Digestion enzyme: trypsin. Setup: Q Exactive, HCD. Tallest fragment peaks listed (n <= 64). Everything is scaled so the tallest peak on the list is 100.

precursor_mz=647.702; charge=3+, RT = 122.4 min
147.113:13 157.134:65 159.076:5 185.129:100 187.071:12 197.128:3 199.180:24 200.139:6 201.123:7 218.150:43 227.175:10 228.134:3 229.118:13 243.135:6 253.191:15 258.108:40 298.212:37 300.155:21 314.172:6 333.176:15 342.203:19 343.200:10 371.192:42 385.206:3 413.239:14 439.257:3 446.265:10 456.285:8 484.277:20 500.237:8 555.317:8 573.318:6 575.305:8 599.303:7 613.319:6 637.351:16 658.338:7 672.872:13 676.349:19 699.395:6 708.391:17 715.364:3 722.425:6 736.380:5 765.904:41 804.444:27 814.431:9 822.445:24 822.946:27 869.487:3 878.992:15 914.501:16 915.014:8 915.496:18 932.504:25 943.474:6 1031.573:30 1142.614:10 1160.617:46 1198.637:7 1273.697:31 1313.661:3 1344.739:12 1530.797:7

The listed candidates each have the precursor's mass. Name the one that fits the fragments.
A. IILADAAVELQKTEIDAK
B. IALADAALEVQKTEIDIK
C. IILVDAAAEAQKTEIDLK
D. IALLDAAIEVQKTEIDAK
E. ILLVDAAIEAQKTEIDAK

The answer is D. Matching b and y ions: 17 for A, 8 for B, 3 for C, 22 for D and 10 for E.

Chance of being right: 99%
Assignments: 147.113 y1 | 218.150 y2 | 333.176 y3 | 446.265 y4 | 575.305 y5 | 676.349 y6 | 804.444 y7 | 932.504 y8 | 1031.573 y9 | 1160.617 y10 | 1273.697 y11 | 637.351 y11²⁺ | 1344.739 y12 | 672.872 y12²⁺ | 708.391 y13²⁺ | 1530.797 y14 | 765.904 y14²⁺ | 822.445 y15²⁺ | 878.992 y16²⁺ | 914.501 y17²⁺ | 185.129 b2 | 298.212 b3 | 200.139 y2-H2O | 201.123 y2-NH3 | 658.338 y6-H2O | 1142.614 y10-H2O | 157.134 a2 | 159.076 DA-CO internal | 187.071 DA internal | 199.180 LL-CO internal | 227.175 LL internal | 228.134 VQ internal | 229.118 LD internal | 243.135 IE internal | 258.108 DAA internal | 300.155 LDA internal | 314.172 AIE internal | 342.203 LLD internal | 371.192 LDAA internal | 385.206 AAIE internal | 413.239 ALLD internal | 822.946 y15²⁺ isotope